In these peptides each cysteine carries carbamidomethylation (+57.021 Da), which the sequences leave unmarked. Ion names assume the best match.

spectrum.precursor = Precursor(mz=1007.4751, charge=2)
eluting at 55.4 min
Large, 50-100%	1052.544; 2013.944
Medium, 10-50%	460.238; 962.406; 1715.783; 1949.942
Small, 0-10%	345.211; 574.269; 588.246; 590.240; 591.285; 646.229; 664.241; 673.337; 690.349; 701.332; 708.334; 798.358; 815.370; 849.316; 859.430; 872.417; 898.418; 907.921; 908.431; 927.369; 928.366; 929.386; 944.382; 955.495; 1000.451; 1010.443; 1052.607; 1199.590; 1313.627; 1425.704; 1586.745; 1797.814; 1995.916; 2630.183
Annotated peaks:
345.211,y3 +PTK
460.238,y4 +D
591.285,y5 +M
690.349,y6 +V
955.495,y9 +PPA
1052.544,y10 +P
1199.590,y11 +M(+15.99)
1313.627,y12 +N
1586.745,y14 +CL
1715.783,y15 +E
907.921,y16++ +V
588.246,b5
701.332,b6 +L
815.370,b7 +N
962.406,b8 +M(+15.99)
1797.814,y16-NH3
798.358,b7-NH3
944.382,b8-H2O
673.337,a6
2013.944,prec
908.431,y16++ M+1
Plausible peptides:
* AQVECLNM(+15.99)PPPAVMDPTK (near certain, 99%)
Mass error: -0.6 ppm
Bond coverage: 12 of 17
From protein: Apolipoprotein M (A0A8D0DDP5)
Location: 158-175
Neutral mass: 2012.936 Da
Residues the ladder does not order: A1-Q2, P10-A12, P16-K18

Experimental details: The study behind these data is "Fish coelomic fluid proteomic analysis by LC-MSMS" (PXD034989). enzyme=trypsin. These spectra were measured on timsTOF Pro.